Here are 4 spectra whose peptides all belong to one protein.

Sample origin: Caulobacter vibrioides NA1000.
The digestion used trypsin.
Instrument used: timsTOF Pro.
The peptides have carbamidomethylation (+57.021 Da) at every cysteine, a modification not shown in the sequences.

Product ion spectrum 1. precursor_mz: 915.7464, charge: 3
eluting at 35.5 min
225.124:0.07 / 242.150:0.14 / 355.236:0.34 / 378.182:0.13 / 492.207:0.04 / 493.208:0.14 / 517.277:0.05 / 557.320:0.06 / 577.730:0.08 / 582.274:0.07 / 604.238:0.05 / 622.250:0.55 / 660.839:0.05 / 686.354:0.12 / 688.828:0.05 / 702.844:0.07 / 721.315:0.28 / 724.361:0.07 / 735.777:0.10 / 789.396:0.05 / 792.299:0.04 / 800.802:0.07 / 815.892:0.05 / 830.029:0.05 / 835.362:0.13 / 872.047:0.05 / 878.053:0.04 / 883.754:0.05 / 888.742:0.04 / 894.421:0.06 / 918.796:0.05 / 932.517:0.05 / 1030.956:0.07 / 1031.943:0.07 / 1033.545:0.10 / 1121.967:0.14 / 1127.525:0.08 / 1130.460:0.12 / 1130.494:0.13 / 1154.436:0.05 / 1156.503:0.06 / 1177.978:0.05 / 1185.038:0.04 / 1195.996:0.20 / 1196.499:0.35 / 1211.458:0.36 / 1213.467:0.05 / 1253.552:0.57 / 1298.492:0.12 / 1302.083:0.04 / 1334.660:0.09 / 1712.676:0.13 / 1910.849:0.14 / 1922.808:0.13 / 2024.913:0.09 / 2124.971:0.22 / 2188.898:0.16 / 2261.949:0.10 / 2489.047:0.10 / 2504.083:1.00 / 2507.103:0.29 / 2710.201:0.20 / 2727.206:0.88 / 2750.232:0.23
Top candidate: LQIMAEHPLLEDGSGGDM(ox)NVEDCAK
Confidence: 99%
Could also be: n/a
Annotated peaks:
225.124:0.07 <b2-NH3> / 242.150:0.14 <b2> / 355.236:0.34 <b3> / 378.182:0.13 <y3> / 492.207:0.04 <unassigned> / 493.208:0.14 <y4> / 517.277:0.05 <b9++> / 557.320:0.06 <b5> / 577.730:0.08 <y10++> / 582.274:0.07 <unassigned> / 604.238:0.05 <y5-H2O> / 622.250:0.55 <y5> / 660.839:0.05 <unassigned> / 686.354:0.12 <b6> / 688.828:0.05 <unassigned> / 702.844:0.07 <unassigned> / 721.315:0.28 <y6> / 724.361:0.07 <b13++> / 735.777:0.10 <y14++> / 789.396:0.05 <unassigned> / 792.299:0.04 <unassigned> / 800.802:0.07 <unassigned> / 815.892:0.05 <b16-H2O++> / 830.029:0.05 <unassigned> / 835.362:0.13 <y7> / 872.047:0.05 <unassigned> / 878.053:0.04 <y24+++> / 883.754:0.05 <unassigned> / 888.742:0.04 <unassigned> / 894.421:0.06 <unassigned> / 918.796:0.05 <unassigned> / 932.517:0.05 <unassigned> / 1030.956:0.07 <unassigned> / 1031.943:0.07 <unassigned> / 1033.545:0.10 <b9> / 1121.967:0.14 <y21-NH3++> / 1127.525:0.08 <unassigned> / 1130.460:0.12 <unassigned> / 1130.494:0.13 <y21++> / 1154.436:0.05 <y10> / 1156.503:0.06 <unassigned> / 1177.978:0.05 <unassigned> / 1185.038:0.04 <unassigned> / 1195.996:0.20 <y22++> / 1196.499:0.35 <y22++ 13C> / 1211.458:0.36 <y11> / 1213.467:0.05 <unassigned> / 1253.552:0.57 <unassigned> / 1298.492:0.12 <y12> / 1302.083:0.04 <unassigned> / 1334.660:0.09 <unassigned> / 1712.676:0.13 <y16> / 1910.849:0.14 <b18> / 1922.808:0.13 <y18> / 2024.913:0.09 <b19> / 2124.971:0.22 <unassigned> / 2188.898:0.16 <y20> / 2261.949:0.10 <unassigned> / 2489.047:0.10 <unassigned> / 2504.083:1.00 <y23> / 2507.103:0.29 <unassigned> / 2710.201:0.20 <unassigned> / 2727.206:0.88 <unassigned> / 2750.232:0.23 <unassigned>

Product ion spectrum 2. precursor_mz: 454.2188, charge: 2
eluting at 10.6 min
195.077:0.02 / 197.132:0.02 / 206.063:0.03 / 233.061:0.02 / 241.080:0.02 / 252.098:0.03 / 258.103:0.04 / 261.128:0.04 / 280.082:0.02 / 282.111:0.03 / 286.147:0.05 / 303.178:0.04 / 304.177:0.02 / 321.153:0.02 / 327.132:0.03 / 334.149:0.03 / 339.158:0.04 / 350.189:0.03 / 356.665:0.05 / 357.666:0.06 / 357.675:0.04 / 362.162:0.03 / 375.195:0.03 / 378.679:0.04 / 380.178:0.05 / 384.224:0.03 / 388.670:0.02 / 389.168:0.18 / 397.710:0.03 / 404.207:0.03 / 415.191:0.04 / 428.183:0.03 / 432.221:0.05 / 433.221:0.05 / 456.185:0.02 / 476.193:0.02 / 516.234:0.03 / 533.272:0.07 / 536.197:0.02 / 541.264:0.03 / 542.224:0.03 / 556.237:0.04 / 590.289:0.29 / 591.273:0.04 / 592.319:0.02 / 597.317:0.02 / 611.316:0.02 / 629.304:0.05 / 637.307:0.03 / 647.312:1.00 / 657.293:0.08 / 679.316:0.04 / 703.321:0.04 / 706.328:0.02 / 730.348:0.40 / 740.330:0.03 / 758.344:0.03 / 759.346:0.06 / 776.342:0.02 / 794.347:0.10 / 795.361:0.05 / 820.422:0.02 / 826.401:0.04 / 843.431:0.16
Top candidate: LM(ox)GGTEQR
Confidence: 99%
Could also be: n/a
Annotated peaks:
195.077:0.02 <unassigned> / 197.132:0.02 <unassigned> / 206.063:0.03 <unassigned> / 233.061:0.02 <unassigned> / 241.080:0.02 <unassigned> / 252.098:0.03 <unassigned> / 258.103:0.04 <unassigned> / 261.128:0.04 <b2> / 280.082:0.02 <unassigned> / 282.111:0.03 <unassigned> / 286.147:0.05 <unassigned> / 303.178:0.04 <y2> / 304.177:0.02 <unassigned> / 321.153:0.02 <unassigned> / 327.132:0.03 <unassigned> / 334.149:0.03 <unassigned> / 339.158:0.04 <unassigned> / 350.189:0.03 <unassigned> / 356.665:0.05 <unassigned> / 357.666:0.06 <unassigned> / 357.675:0.04 <unassigned> / 362.162:0.03 <unassigned> / 375.195:0.03 <unassigned> / 378.679:0.04 <unassigned> / 380.178:0.05 <unassigned> / 384.224:0.03 <unassigned> / 388.670:0.02 <y7-H2O++> / 389.168:0.18 <y7-NH3++> / 397.710:0.03 <unassigned> / 404.207:0.03 <unassigned> / 415.191:0.04 <y3-NH3> / 428.183:0.03 <unassigned> / 432.221:0.05 <y3> / 433.221:0.05 <unassigned> / 456.185:0.02 <unassigned> / 476.193:0.02 <unassigned> / 516.234:0.03 <unassigned> / 533.272:0.07 <y4> / 536.197:0.02 <unassigned> / 541.264:0.03 <b6-CH4SO> / 542.224:0.03 <unassigned> / 556.237:0.04 <unassigned> / 590.289:0.29 <y5> / 591.273:0.04 <unassigned> / 592.319:0.02 <unassigned> / 597.317:0.02 <unassigned> / 611.316:0.02 <unassigned> / 629.304:0.05 <y6-H2O> / 637.307:0.03 <unassigned> / 647.312:1.00 <y6> / 657.293:0.08 <unassigned> / 679.316:0.04 <unassigned> / 703.321:0.04 <unassigned> / 706.328:0.02 <unassigned> / 730.348:0.40 <y7-CH4SO> / 740.330:0.03 <unassigned> / 758.344:0.03 <unassigned> / 759.346:0.06 <unassigned> / 776.342:0.02 <y7-H2O> / 794.347:0.10 <y7> / 795.361:0.05 <unassigned> / 820.422:0.02 <unassigned> / 826.401:0.04 <unassigned> / 843.431:0.16 <unassigned>

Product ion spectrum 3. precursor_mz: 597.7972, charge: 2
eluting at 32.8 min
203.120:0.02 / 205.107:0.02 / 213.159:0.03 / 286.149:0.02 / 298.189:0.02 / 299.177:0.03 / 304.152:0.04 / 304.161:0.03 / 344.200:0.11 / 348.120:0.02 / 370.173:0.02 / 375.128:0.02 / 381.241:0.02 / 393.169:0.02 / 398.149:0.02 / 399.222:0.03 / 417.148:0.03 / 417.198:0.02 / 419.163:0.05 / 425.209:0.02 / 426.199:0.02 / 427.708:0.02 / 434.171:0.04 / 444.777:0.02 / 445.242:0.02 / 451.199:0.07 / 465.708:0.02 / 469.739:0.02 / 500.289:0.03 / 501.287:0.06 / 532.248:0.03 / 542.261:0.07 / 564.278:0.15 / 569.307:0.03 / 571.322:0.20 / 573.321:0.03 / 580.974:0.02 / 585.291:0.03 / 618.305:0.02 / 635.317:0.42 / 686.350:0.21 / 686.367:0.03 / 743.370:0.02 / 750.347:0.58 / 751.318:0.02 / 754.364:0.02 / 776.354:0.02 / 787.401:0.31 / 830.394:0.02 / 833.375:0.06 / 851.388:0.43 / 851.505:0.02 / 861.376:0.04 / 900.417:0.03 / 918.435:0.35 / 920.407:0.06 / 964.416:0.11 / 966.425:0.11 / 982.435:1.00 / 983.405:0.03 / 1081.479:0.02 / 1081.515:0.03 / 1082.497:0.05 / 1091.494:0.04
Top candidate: LVMTDALM(ox)ER
Confidence: 99%
Could also be: n/a
Annotated peaks:
203.120:0.02 <unassigned> / 205.107:0.02 <unassigned> / 213.159:0.03 <b2> / 286.149:0.02 <y2-H2O> / 298.189:0.02 <unassigned> / 299.177:0.03 <unassigned> / 304.152:0.04 <unassigned> / 304.161:0.03 <y2> / 344.200:0.11 <b3> / 348.120:0.02 <int. MTD> / 370.173:0.02 <unassigned> / 375.128:0.02 <unassigned> / 381.241:0.02 <unassigned> / 393.169:0.02 <unassigned> / 398.149:0.02 <unassigned> / 399.222:0.03 <unassigned> / 417.148:0.03 <unassigned> / 417.198:0.02 <y7-H2O++> / 419.163:0.05 <unassigned> / 425.209:0.02 <unassigned> / 426.199:0.02 <y7++> / 427.708:0.02 <unassigned> / 434.171:0.04 <y3-NH3> / 444.777:0.02 <unassigned> / 445.242:0.02 <b4> / 451.199:0.07 <y3> / 465.708:0.02 <unassigned> / 469.739:0.02 <unassigned> / 500.289:0.03 <unassigned> / 501.287:0.06 <unassigned> / 532.248:0.03 <y9-H2O++> / 542.261:0.07 <b5-H2O> / 564.278:0.15 <y4> / 569.307:0.03 <unassigned> / 571.322:0.20 <y5-CH4SO> / 573.321:0.03 <unassigned> / 580.974:0.02 <unassigned> / 585.291:0.03 <unassigned> / 618.305:0.02 <unassigned> / 635.317:0.42 <y5> / 686.350:0.21 <y6-CH4SO> / 686.367:0.03 <unassigned> / 743.370:0.02 <unassigned> / 750.347:0.58 <y6> / 751.318:0.02 <unassigned> / 754.364:0.02 <unassigned> / 776.354:0.02 <unassigned> / 787.401:0.31 <unassigned> / 830.394:0.02 <unassigned> / 833.375:0.06 <y7-H2O> / 851.388:0.43 <y7> / 851.505:0.02 <unassigned> / 861.376:0.04 <unassigned> / 900.417:0.03 <unassigned> / 918.435:0.35 <y8-CH4SO> / 920.407:0.06 <unassigned> / 964.416:0.11 <y8-H2O> / 966.425:0.11 <unassigned> / 982.435:1.00 <y8> / 983.405:0.03 <unassigned> / 1081.479:0.02 <unassigned> / 1081.515:0.03 <y9> / 1082.497:0.05 <unassigned> / 1091.494:0.04 <unassigned>

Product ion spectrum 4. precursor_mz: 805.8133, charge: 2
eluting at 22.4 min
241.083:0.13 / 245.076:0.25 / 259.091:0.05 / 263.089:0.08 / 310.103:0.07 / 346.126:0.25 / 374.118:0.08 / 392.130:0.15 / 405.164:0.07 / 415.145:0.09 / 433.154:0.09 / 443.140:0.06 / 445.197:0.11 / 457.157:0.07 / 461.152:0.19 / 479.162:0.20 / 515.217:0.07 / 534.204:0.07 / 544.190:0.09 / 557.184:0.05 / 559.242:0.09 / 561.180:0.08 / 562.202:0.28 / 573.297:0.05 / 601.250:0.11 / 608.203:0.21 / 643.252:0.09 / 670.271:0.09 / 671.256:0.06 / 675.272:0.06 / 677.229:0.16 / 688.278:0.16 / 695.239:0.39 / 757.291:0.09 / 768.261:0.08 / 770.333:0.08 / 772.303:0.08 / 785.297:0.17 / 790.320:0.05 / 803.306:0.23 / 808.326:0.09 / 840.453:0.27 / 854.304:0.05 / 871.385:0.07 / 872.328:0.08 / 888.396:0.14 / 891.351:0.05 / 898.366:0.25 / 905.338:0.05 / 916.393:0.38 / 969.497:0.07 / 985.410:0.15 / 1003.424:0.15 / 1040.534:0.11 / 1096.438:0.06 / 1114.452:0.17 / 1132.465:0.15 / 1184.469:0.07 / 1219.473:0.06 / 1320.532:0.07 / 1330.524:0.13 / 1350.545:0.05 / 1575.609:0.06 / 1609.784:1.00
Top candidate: LESDNEDLSESEED
Confidence: 99%
Could also be: n/a
Annotated peaks:
241.083:0.13 <int. EE-H2O> / 245.076:0.25 <y2-H2O> / 259.091:0.05 <int. EE> / 263.089:0.08 <y2> / 310.103:0.07 <unassigned> / 346.126:0.25 <int. ESE> / 374.118:0.08 <y3-H2O> / 392.130:0.15 <y3> / 405.164:0.07 <unassigned> / 415.145:0.09 <unassigned> / 433.154:0.09 <int. SESE> / 443.140:0.06 <unassigned> / 445.197:0.11 <b4> / 457.157:0.07 <unassigned> / 461.152:0.19 <y4-H2O> / 479.162:0.20 <y4> / 515.217:0.07 <unassigned> / 534.204:0.07 <unassigned> / 544.190:0.09 <unassigned> / 557.184:0.05 <unassigned> / 559.242:0.09 <b5> / 561.180:0.08 <unassigned> / 562.202:0.28 <unassigned> / 573.297:0.05 <unassigned> / 601.250:0.11 <unassigned> / 608.203:0.21 <y5> / 643.252:0.09 <unassigned> / 670.271:0.09 <b6-H2O> / 671.256:0.06 <b6-NH3> / 675.272:0.06 <unassigned> / 677.229:0.16 <y6-H2O> / 688.278:0.16 <b6> / 695.239:0.39 <y6> / 757.291:0.09 <unassigned> / 768.261:0.08 <unassigned> / 770.333:0.08 <unassigned> / 772.303:0.08 <unassigned> / 785.297:0.17 <b7-H2O> / 790.320:0.05 <y7-H2O> / 803.306:0.23 <b7> / 808.326:0.09 <y7> / 840.453:0.27 <unassigned> / 854.304:0.05 <unassigned> / 871.385:0.07 <unassigned> / 872.328:0.08 <unassigned> / 888.396:0.14 <a8> / 891.351:0.05 <unassigned> / 898.366:0.25 <b8-H2O> / 905.338:0.05 <y8-H2O> / 916.393:0.38 <b8> / 969.497:0.07 <unassigned> / 985.410:0.15 <b9-H2O> / 1003.424:0.15 <b9> / 1040.534:0.11 <unassigned> / 1096.438:0.06 <unassigned> / 1114.452:0.17 <b10-H2O> / 1132.465:0.15 <b10> / 1184.469:0.07 <unassigned> / 1219.473:0.06 <unassigned> / 1320.532:0.07 <unassigned> / 1330.524:0.13 <b12-H2O> / 1350.545:0.05 <unassigned> / 1575.609:0.06 <unassigned> / 1609.784:1.00 <unassigned>
Probable co-eluting peptide: TPADNAAEPVATPAER [z=2] - y5 573.297, b8 770.333, y9 969.497, y10 1040.534

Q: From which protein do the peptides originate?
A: Ribosome maturation factor RimP (rimP, B8GX01).

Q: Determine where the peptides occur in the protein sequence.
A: LMGGTEQR (31-38), LQIMAEHPLLEDGSGGDMNVEDCAK (40-64), LVMTDALMER (160-169), LESDNEDLSESEED (178-191).

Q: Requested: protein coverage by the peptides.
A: Covered: 57 of 191 residues = 30%.